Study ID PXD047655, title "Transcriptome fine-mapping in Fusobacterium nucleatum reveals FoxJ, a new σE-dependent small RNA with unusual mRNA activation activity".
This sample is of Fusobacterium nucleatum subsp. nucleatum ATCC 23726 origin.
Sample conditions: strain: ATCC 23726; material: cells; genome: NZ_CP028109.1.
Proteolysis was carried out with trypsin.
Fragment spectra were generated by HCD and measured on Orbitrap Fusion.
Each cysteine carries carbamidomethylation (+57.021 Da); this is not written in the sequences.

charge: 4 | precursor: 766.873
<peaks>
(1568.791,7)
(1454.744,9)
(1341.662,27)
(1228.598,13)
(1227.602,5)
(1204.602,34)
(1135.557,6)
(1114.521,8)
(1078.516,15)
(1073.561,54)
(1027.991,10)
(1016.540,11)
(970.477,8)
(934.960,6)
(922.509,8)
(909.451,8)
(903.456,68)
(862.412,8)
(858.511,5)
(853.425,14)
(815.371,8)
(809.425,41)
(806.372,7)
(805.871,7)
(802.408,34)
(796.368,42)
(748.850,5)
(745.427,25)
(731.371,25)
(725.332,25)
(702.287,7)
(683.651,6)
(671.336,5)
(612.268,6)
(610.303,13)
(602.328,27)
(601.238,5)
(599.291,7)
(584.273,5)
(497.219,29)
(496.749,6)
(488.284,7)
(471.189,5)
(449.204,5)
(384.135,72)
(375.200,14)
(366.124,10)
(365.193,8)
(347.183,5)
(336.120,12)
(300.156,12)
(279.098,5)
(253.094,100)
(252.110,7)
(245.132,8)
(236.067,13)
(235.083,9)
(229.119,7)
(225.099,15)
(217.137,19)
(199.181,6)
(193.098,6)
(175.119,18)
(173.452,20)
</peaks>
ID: DHMILDALTDAYHNIHMGITAENIAER - near certain, 99%
Modified residues: none
Elemental formula: C131H206N38O43S2
Monoisotopic mass: 3063.4542 Da
Protein: Acetyl-CoA C-acetyltransferase (atoB, D5RE94)
Species: Fusobacterium nucleatum
Order not fixed by the main ion series: D1-H2, A25-E26
Fragment ions: 253.094 is b(2) | 384.135 is b(3) | 903.456 is y(8) | 1073.561 is y(10) | 796.368 is b(7) | 1204.602 is y(11) | 802.408 is y(7) | 497.219 is b(4) | 602.328 is y(5) | 1341.662 is y(12) | 731.371 is y(6) | 725.332 is b(6) | 217.137 is int(MI-CO) | 175.119 is y(1) | 1078.516 is y(19)²⁺ | 225.099 is a(2) | 853.425 is y(15)²⁺ | 375.200 is y(3) | 610.303 is b(5) | 300.156 is int(LDA) | 1016.540 is y(9) | 366.124 is b(3)-H2O | 1027.991 is y(18)²⁺ | 1454.744 is y(13) | 235.083 is b(2)-H2O | 909.451 is b(8) | 245.132 is int(MI) | 970.477 is y(17)²⁺ | 862.412 is b(15)²⁺ | 365.193 is int(HNI) | 488.284 is y(4) | 806.372 is b(14)²⁺ 13C | 1568.791 is y(14) | 229.119 is int(LD) | 252.110 is int(HN) | 805.871 is b(14)²⁺ | 496.749 is b(9)-H2O²⁺ | 683.651 is b(18)³⁺ | 934.960 is y(16)²⁺ | 671.336 is y(12)²⁺ | 748.850 is b(13)²⁺